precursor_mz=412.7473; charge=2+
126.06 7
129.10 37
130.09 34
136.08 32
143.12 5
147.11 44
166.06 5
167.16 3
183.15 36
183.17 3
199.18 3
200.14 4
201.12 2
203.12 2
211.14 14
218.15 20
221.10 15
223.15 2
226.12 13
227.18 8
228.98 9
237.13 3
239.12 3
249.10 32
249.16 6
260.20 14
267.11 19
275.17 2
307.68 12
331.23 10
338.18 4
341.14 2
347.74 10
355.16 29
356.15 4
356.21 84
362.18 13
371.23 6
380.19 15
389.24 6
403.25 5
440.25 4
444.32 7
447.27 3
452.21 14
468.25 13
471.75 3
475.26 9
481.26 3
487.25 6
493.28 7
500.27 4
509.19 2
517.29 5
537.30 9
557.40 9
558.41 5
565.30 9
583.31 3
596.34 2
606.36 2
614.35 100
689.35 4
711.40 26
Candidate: LPPQEIK
Conf.: very strong, 99%
Modified residues: none
Chemical formula: C38H65N9O11
Calculated mass: 823.4804 Da
Matched intensity: 62%
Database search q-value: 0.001
Observed mass: 823.480 Da
Stretches of unproven order: none
Peak assignments:
y1-H2O 129.10
y1-NH3 130.09
y1 147.11
a2 183.15
b2 211.14
int PQ 226.12
y2 260.20
y5^2 307.68
int PQE 355.16
y6^2 356.21
y3-H2O 371.23
y3 389.24
int PPQE 452.21
int PQEI 468.25
y4-NH3 500.27
y4 517.29
a5 537.30
b5 565.30
y5-H2O 596.34
y5 614.35
y6 711.40
Likely interfering peptide: EHIILAK [z=2] - y2 218.15, b2 267.11, y3 331.23, b3 380.19, y4 444.32, b4 493.28, y5 557.40, b5 606.36

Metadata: Sample details: organism: Metallosphaera javensis; material: whole cells; treatment: none (host monoculture). The digesting enzyme was trypsin. Acquisition details: instrument Orbitrap Exploris 480, fragmentation HCD.